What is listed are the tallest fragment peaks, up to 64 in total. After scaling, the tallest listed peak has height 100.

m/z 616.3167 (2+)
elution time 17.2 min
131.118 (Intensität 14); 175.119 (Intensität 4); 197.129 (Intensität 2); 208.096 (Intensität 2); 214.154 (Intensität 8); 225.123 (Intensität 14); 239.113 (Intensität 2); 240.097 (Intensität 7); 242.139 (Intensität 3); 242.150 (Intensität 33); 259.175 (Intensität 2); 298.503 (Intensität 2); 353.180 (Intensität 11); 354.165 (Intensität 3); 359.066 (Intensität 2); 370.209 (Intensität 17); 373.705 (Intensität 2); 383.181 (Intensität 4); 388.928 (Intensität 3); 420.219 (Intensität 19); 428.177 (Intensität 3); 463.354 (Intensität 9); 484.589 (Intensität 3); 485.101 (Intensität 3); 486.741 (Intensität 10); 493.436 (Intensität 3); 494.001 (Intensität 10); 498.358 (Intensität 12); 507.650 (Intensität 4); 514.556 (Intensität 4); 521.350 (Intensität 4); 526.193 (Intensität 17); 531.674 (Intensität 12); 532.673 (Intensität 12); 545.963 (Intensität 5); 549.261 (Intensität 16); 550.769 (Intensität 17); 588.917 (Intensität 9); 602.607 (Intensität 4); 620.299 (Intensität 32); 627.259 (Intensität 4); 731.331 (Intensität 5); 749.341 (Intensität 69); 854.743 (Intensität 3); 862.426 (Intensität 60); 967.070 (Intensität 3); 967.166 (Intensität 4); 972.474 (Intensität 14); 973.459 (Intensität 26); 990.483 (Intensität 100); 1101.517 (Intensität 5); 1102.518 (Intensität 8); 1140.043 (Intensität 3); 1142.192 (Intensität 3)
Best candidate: LQQIEAESGTR - 0.99
Modified residues: none
Mass error: -1.3 ppm
From protein: Axoneme central apparatus protein (SS50377_10027, V6M803)
Position in protein: 460-470
Marked peaks:
990.483  y(9)
749.341  y(7)
862.426  y(8)
242.150  b(2)
620.299  y(6)
973.459  y(9)-17
420.219  y(4)
550.769  y(10)-18(2+)
370.209  b(3)
549.261  y(5)
972.474  y(9)-18
225.123  b(2)-17
353.180  b(3)-17
486.741  y(9)-18(2+)
214.154  a(2)
731.331  y(7)-18
1101.517  y(10)-17
175.119  y(1)

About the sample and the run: The sample under study is from Spironucleus salmonicida. Recorded for this sample: extract: native anti-HA co-immunoprecipitation eluate. The peptides result from digestion with trypsin. The data come from Orbitrap Fusion Lumos.